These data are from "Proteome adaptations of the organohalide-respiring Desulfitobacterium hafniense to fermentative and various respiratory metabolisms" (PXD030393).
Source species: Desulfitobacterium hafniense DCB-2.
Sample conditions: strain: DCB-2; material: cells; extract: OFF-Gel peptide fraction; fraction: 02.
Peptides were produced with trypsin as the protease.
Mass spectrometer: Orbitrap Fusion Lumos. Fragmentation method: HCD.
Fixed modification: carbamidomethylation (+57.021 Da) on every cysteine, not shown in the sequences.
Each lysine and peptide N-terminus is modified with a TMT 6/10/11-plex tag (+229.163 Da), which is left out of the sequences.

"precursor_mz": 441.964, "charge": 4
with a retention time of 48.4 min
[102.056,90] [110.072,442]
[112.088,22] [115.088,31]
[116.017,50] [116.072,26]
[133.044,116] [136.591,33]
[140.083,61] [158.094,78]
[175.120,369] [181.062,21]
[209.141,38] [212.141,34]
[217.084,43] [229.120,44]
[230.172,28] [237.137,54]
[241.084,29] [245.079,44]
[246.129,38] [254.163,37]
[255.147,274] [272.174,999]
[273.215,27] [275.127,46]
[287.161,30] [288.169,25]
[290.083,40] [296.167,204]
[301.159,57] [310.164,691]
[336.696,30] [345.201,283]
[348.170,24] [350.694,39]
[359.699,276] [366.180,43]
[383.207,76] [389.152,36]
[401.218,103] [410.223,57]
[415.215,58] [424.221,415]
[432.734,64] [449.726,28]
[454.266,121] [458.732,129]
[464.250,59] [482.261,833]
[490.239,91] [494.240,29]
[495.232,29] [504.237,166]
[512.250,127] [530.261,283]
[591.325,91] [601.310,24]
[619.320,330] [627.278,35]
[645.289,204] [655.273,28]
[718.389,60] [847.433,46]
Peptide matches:
1. DHHVECIDEEPR - almost certain
Modifications: only the fixed ones
Molecular formula: C70[13C]4H114N21[15N]O26S
Bond coverage: 11 of 11
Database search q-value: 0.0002
Precursor neutral mass: 1763.827 Da
Ions assigned:
272.174 → y2
482.261 → b2
310.164 → b3²⁺
110.072 → H immonium
424.221 → b5²⁺
175.120 → y1
619.320 → b3
345.201 → b1
530.261 → y4
359.699 → b4²⁺
255.147 → y2-NH3
645.289 → y5
504.237 → b6²⁺
512.250 → y4-H2O
454.266 → a2
133.044 → C(cam) immonium
401.218 → y3
591.325 → a3
102.056 → E immonium
158.094 → y1-NH3
383.207 → y3-H2O
718.389 → b4
464.250 → b2-H2O
415.215 → b5-H2O²⁺
301.159 → b3-H2O²⁺
237.137 → internal-HV
275.127 → internal-HH
847.433 → b5
245.079 → internal-DE
229.120 → internal-VE
217.084 → internal-DE-CO
366.180 → internal-HVE
290.083 → internal-EC
350.694 → b4-H2O²⁺
209.141 → internal-HV-CO
254.163 → y2-H2O
389.152 → internal-VEC
627.278 → y5-H2O
136.591 → y2²⁺
495.232 → b6-H2O²⁺
230.172 → intact tag
601.310 → b3-H2O
348.170 → internal-HVE-H2O
112.088 → R-NH3 immonium